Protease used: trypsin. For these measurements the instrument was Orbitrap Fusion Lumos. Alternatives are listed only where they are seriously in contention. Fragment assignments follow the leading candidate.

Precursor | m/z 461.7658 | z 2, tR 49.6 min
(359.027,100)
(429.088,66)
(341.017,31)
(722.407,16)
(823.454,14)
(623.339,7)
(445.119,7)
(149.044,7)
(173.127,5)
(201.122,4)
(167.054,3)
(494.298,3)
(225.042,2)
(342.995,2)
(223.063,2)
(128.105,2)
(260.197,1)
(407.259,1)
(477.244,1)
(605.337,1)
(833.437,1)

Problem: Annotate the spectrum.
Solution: 260.197 = y2, 407.259 = y3, 494.298 = y4, 623.339 = y5, 722.407 = y6, 823.454 = y7, 201.122 = b2, 605.337 = y5-H2O, 173.127 = a2

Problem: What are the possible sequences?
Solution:
  VTVESFLK	firm, 99%